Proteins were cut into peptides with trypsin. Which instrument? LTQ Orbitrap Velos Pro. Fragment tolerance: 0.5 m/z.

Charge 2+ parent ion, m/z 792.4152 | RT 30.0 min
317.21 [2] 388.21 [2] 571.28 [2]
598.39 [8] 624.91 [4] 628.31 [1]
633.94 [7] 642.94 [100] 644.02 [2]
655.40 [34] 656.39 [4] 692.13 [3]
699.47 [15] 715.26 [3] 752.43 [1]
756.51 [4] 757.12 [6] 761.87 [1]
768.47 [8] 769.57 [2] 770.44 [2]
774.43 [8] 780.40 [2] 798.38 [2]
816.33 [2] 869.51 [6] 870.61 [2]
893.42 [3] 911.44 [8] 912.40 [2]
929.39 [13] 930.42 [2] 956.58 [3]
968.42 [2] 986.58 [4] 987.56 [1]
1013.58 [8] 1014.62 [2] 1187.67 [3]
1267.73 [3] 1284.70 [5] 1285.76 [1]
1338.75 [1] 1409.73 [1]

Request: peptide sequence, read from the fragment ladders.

Neutral mass 1582.816 Da (precursor m/z 792.4152, 2+).

y ladder as read from the C-terminus, with water plus a proton (19.018) as the base:
y? 317.21: +298.19 = an open gap
y? 388.21: +71.00 = A
y? 598.39: +210.18 = possibly L/I + P (order not shown)
y? 655.40: +57.01 = G
y? 768.47: +113.07 = L/I
y? 869.51: +101.04 = T
y? 956.58: +87.07 = S
y? 1013.58: +57.00 = G
y? 1187.67: +174.09 = a mass that would fit S + S
y? 1284.70: +97.03 = P
Final y -> MH+: 299.12 = possibly L/I + W (order not shown)

We read the b series from the N-terminus, starting from a proton (1.007):
b? 571.28: +570.27 = an open gap
b? 628.31: +57.03 = G
b? 715.26: +86.95 = S
b? 816.33: +101.07 = T
b? 929.39: +113.06 = L/I
b? 986.58: +57.19 = G
b? 1338.75: +352.17 = an open gap
b? 1409.73: +70.98 = A
Final b -> MH+ less water: 156.08 = R

Across the two ladders, b 1338.75 to the complement of y 317.21: 71.13 = A

Sequence with mass gaps: {299.12}P{174.09}GSTLG{210.18}AAAR. L = Leu or Ile.

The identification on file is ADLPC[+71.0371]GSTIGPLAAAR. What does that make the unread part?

Gap 299.12 -> ADL (299.148)
Gap 174.09 -> C[+71.0371] (174.046)
Gap 210.18 -> PL (210.137)
Its calculated mass is 1582.814 Da, and the precursor gives 1582.816.

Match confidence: fairly confident, 90%
Fragment matches: 317.21 -> y(3); 388.21 -> y(4); 571.28 -> b(5); 598.39 -> y(6); 628.31 -> b(6); 633.94 -> y(13)-H2O++; 642.94 -> y(13)++; 655.40 -> y(7); 656.39 -> y(7) M+1; 699.47 -> y(14)++; 715.26 -> b(7); 757.12 -> y(15)++; 768.47 -> y(8); 769.57 -> y(8) M+1; 798.38 -> b(8)-H2O; 816.33 -> b(8); 869.51 -> y(9); 870.61 -> y(9) M+1; 911.44 -> b(9)-H2O; 929.39 -> b(9); 930.42 -> b(9) M+1; 956.58 -> y(10); 968.42 -> b(10)-H2O; 986.58 -> b(10); 987.56 -> b(10) M+1; 1013.58 -> y(11); 1014.62 -> y(11) M+1; 1187.67 -> y(12); 1284.70 -> y(13); 1285.76 -> y(13) M+1; 1338.75 -> b(14); 1409.73 -> b(15)